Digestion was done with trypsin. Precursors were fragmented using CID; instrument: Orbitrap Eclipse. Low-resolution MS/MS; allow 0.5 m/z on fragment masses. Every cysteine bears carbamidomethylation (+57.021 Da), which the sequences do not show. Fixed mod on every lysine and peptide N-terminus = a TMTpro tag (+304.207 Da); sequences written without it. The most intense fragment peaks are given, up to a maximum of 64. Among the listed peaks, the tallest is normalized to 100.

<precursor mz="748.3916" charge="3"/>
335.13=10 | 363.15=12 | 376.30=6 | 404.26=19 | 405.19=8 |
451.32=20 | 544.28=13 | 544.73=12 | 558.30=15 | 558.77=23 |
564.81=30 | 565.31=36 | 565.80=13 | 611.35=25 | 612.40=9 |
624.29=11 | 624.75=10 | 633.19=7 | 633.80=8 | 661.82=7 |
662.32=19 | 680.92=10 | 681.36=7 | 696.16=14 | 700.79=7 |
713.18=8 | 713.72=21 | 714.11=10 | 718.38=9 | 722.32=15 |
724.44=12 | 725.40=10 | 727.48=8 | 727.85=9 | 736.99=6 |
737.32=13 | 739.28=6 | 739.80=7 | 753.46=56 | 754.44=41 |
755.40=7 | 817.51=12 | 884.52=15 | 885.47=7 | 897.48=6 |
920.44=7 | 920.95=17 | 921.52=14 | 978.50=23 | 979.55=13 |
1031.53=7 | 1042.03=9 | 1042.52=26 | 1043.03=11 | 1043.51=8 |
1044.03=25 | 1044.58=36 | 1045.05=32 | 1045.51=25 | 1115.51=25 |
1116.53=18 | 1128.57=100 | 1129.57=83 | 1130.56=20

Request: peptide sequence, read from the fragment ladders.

The precursor has m/z 748.3916 and charge 3+, which gives a neutral mass of 2242.153 Da.

Take water plus a proton (19.018) as the start and read the y series from the C-terminus:
y1 451.32: +432.30 = K(+304.21)
y2 611.35: +160.03 = C(+57.02)
y3 724.44: +113.09 = L/I
y4 884.52: +160.08 = C(+57.02)
y5 1031.53: +147.01 = F
y6 1128.57: +97.04 = P
Mass difference, last y ion to MH+: 1114.59 = a gap, left open

Series: b; read from: N-terminus; start: a proton (1.007):
b1 404.26: +403.25 = V with the terminal +304.21
b(n) 753.46: +349.20 = perhaps W + Y (order unknown)
b(n) 921.52: +168.06 = perhaps A + P (order unknown)
b(n) 978.50: +56.98 = G
b(n) 1115.51: +137.01 = H

Together the steps give V{349.20}{168.06}GHPFCLCK, with each open stretch written as its mass. Any L could be I.

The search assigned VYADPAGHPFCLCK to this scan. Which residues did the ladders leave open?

Gap 349.20 -> YAD (349.127)
Gap 168.06 -> PA (168.090)
Calculated mass 2242.152 Da; observed 2242.153 Da.

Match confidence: confident
Explained peaks: y1 (451.32) | y2 (611.35) | y3 (724.44) | y4 (884.52) | y5 (1031.53) | y6 (1128.57) | y6++ (564.81) | y7++ (633.80) | y8++ (662.32) | y13++ (920.95) | b1 (404.26) | b4 (753.46) | b6 (921.52) | b7 (978.50) | b8 (1115.51) | b8++ (558.77) | y10-H2O++ (736.99) | a1 (376.30) | y2 isotope (612.40) | y4 isotope (885.47) | b7 isotope (979.55) | b8 isotope (1116.53) | y6 isotope (1129.57)